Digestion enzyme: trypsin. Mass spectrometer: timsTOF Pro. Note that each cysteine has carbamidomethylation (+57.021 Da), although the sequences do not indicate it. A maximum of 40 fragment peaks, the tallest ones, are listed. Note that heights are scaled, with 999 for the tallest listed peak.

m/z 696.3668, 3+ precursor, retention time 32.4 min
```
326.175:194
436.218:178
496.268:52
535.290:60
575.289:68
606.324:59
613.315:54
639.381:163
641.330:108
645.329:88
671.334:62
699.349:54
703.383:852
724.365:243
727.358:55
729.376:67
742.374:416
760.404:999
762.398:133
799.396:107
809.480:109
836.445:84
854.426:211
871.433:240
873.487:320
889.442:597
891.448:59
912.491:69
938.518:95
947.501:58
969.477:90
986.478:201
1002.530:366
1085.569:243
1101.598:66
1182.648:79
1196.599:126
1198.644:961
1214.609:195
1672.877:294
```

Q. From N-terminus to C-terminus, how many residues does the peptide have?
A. 21 residues in total.

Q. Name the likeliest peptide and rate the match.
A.
- VQTSPAGTFPVELGPAVAAM(+15.99)K: 0.99

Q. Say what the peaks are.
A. 436.22 -> y4, 535.29 -> y5, 606.32 -> y6, 703.38 -> y7, 760.40 -> y8, 873.49 -> y9, 1002.53 -> y10, 1101.60 -> y11, 1198.64 -> y12, 836.45 -> y17^2, 641.33 -> b7, 742.37 -> b8, 889.44 -> b9, 1085.57 -> b11, 1214.61 -> b12, 639.38 -> y7-CH4SO, 724.37 -> b8-H2O, 871.43 -> b9-H2O, 969.48 -> b10-NH3, 1196.60 -> b12-H2O

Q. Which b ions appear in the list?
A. b7, b8, b9, b11 and b12.

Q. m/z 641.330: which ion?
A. For m/z 641.330, the assignment is b7: the first 7 residues (VQTSPAG), charge 1+.